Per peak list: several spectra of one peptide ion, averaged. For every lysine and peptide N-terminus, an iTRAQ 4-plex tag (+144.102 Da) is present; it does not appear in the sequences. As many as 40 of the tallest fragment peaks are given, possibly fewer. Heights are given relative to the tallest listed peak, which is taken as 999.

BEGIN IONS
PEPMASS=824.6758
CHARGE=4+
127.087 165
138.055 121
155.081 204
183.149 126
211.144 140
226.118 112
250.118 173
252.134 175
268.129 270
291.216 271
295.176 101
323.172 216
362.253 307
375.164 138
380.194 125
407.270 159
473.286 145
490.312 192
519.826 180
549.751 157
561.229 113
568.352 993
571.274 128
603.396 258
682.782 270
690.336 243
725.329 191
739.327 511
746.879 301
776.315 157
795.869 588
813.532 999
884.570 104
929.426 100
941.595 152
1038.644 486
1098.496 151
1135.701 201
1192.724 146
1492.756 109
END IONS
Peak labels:
| m/z | ion |
|---|---|
| 291.216 | y1 +K |
| 362.253 | y2 +A |
| 490.312 | y3 +Q |
| 603.396 | y4 +L |
| 813.532 | y6 +PL |
| 407.270 | y6++ |
| 884.570 | y7 +A |
| 941.595 | y8 +G |
| 1038.644 | y9 +P |
| 519.826 | y9++ |
| 1135.701 | y10 +P |
| 568.352 | y10++ |
| 1192.724 | y11 +G |
| 375.164 | b2 +DD |
| 561.229 | b4 +GE |
| 776.315 | b6 +SQ |
| 682.782 | b11++ |
| 739.327 | b12++ +L |
| 795.869 | b13++ +L |
| 473.286 | y3-NH3 |
| 1098.496 | b9-H3PO4 |
| 549.751 | b9-H3PO4++ |
| 690.336 | b12-H3PO4++ |
| 1492.756 | b13-H3PO4 |
| 746.879 | b13-H3PO4++ |
| 929.426 | b16-H2O++ |
| 127.087 | int GP-CO |
| 155.081 | int GP |
| 183.149 | int LP-CO |
| 211.144 | int LP |
| 226.118 | int QP |
| 252.134 | int GPP |
| 323.172 | int PPGA |
| 571.274 | int PSTVEG |
Sequences that fit:
  DDGESQPRS(ph)PALLPSTVEGPPGAPLLQAK [0.90]
  DDGES(ph)QPRSPALLPSTVEGPPGAPLLQAK [0.05]
Localization is not certain.
Modified residues: phosphorylation on S9
Chemical formula: C135[13C]6H232N37[15N]2O49P
Matched intensity: 90%
Backbone bonds with an ion: 16 of 28
Protein's organism: Mus musculus
Order taken from the database: D1-D2, G3-E4, S5-Q6, P7-A11, P14-E18, P24-L25

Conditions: Sample organism: Mus musculus. The data were collected using HCD fragmentation.